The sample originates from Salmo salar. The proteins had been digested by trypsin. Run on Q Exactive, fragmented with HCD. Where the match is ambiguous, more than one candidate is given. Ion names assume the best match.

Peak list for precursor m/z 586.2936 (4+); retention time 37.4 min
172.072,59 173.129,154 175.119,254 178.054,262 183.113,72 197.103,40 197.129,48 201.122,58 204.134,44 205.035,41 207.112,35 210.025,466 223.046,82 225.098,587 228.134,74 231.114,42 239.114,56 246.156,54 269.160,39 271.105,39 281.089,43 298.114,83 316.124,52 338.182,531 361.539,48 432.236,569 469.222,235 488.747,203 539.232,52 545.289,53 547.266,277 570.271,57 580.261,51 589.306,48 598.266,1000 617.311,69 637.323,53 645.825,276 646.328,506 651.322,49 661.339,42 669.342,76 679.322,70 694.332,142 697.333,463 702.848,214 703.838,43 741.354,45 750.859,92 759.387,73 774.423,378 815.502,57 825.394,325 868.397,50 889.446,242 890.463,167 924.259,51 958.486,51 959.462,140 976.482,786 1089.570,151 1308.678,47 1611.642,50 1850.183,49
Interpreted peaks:
- y1 +R, 175.119
- y2 +A, 246.156
- y3 +W, 432.236
- y4 +D, 547.266
- y5 +V, 646.328
- y6 +K, 774.423
- y7 +D, 889.446
- y8 +S, 976.482
- y8++, 488.747
- y9 +I, 1089.570
- y9++, 545.289
- y11++ +GS, 617.311
- y12++ +G, 645.825
- y13++ +N, 702.848
- y14++ +L, 759.387
- b2 +SH, 225.098
- b3 +L, 338.182
- b4 +M, 469.222
- b5 +E, 598.266
- b6 +V, 697.333
- b7 +Q, 825.394
- y8-NH3, 959.462
- y13-NH3++, 694.332
- b5-H2O, 580.261
- b6-H2O, 679.322
- a2, 197.103
- a5, 570.271
- a6, 669.342
- internal NG, 172.072
- internal SI-CO, 173.129
- internal SI-H2O, 183.113
- internal SI, 201.122
- internal VQ, 228.134
- internal NGGS, 316.124
Match: SHLMEVQLNGGSISDKVDWAR (99%)
PTMs: none
Error: -1.4 ppm
Explained intensity: 78%
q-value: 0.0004
Measured neutral mass: 2341.145 Da